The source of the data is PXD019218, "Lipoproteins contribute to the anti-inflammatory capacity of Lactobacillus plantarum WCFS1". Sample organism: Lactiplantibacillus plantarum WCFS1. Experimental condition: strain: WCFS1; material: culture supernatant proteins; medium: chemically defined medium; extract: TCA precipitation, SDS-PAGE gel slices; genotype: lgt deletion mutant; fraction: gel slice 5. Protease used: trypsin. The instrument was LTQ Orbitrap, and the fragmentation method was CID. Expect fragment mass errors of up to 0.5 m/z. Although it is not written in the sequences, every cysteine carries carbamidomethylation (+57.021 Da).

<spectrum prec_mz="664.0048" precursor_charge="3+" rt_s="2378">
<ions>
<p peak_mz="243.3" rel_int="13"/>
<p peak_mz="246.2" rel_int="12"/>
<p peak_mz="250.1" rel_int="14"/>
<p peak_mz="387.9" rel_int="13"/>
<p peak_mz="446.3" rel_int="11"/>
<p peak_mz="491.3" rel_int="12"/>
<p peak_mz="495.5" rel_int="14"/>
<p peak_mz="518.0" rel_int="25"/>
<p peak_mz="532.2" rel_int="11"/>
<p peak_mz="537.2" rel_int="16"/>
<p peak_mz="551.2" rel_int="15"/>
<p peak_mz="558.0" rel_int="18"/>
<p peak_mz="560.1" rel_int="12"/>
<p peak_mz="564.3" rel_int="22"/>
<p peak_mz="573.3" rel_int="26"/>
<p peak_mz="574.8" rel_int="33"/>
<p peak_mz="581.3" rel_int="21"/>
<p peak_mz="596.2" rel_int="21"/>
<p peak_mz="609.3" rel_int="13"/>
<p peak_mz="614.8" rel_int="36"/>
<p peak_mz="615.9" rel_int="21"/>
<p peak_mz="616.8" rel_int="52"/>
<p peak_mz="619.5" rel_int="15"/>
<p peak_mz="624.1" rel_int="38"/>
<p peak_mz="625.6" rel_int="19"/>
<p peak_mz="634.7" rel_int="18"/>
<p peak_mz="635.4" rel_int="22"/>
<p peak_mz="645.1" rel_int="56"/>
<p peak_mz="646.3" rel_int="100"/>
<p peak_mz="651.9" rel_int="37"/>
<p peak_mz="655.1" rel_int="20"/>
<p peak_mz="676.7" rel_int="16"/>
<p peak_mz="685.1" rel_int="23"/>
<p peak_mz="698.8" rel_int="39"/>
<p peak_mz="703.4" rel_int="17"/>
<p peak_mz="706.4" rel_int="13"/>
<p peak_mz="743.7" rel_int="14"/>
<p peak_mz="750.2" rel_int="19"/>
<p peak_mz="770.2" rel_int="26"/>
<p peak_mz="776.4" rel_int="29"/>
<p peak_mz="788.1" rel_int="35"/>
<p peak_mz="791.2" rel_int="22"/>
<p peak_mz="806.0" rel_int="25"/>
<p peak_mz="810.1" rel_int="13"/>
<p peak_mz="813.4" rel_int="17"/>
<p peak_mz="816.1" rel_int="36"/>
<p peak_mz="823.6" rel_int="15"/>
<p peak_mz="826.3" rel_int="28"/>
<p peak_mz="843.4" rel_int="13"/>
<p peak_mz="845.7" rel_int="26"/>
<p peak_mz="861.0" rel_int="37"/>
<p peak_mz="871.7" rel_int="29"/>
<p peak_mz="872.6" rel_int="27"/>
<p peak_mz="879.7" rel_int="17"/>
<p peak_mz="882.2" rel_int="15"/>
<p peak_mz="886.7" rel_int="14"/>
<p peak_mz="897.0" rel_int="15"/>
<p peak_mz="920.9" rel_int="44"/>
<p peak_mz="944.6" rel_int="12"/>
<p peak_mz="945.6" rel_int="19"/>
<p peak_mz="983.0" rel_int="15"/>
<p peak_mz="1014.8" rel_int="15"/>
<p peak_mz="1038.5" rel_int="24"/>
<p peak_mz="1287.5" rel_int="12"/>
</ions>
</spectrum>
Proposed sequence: SGTLTIGLEGTFQPYSYR
Probability: 90%
PTMs: none
Precursor error: +4.1 ppm
Bonds covered: 6 of 17
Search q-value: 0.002
Protein: Cystine ABC transporter, substrate binding protein (lp_3209, F9UTB5)
Residues: 42-59
Order not shown by the fragments: S1-T3, T5-I6, G7-L8, G10-F12, Q13-R18
Marked peaks: 813.4 is y6+; 560.1 is y9++; 624.1 is y10++; 816.1 is y14++; 246.2 is b3+; 573.3 is b6+